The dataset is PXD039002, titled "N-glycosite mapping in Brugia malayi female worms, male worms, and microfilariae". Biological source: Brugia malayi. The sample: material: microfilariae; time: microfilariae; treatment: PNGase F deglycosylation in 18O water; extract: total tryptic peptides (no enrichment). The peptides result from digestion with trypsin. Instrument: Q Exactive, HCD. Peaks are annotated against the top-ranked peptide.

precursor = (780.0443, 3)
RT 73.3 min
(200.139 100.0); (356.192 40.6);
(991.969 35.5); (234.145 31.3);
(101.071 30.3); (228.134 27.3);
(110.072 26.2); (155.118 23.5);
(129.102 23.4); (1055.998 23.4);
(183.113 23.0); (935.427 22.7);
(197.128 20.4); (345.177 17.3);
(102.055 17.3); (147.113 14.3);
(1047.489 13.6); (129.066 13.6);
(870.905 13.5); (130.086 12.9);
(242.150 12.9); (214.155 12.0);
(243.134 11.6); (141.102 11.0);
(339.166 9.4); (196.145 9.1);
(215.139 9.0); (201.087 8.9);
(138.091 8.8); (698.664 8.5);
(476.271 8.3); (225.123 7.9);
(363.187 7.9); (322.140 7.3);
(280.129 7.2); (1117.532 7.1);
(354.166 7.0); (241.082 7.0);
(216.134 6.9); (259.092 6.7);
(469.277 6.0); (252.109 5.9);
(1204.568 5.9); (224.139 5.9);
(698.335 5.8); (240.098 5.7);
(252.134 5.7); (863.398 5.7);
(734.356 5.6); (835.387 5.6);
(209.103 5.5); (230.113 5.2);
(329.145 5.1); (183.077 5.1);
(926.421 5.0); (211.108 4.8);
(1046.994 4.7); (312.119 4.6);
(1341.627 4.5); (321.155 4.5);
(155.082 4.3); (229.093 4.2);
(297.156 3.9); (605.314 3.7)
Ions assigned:
Imm-Q 101.071
Imm-E 102.055
Imm-H 110.072
y1-H2O 129.102
y1-NH3 130.086
y1 147.113
int(EA-H2O) 183.077
a2 200.139
int(EA) 201.087
int(AH) 209.103
b2-NH3 211.108
int(LQ-CO) 214.155
int(IE-CO) 215.139
y2-H2O 216.134
int(IE-H2O) 225.123
b2 228.134
int(NN) 229.093
y2 234.145
int(EE-H2O) 241.082
int(LQ) 242.150
int(IE) 243.134
int(HN) 252.109
int(EE) 259.092
int(AEQ) 329.145
b3-NH3 339.166
y3-H2O 345.177
b3 356.192
y3 363.187
b4 469.277
y4 476.271
y5 605.314
y6 734.356
y14^2+ 835.387
y7 863.398
y15^2+ 870.905
y16-H2O^2+ 926.421
y16^2+ 935.427
y17^2+ 991.969
y18-H2O^2+ 1046.994
y18-NH3^2+ 1047.489
y18^2+ 1055.998
b10-NH3 1117.532
y10 1204.568
y11 1341.627
Putative peptide: NLQIEAEQAHNNLEEEIESK
Probability correct: 99%
Monoisotopic mass: 2337.1084 Da | Precursor error: +1.1 ppm | Share of listed intensity explained: 78% | Residues the ladder does not order: N1-L2, E7-A9, N11-L13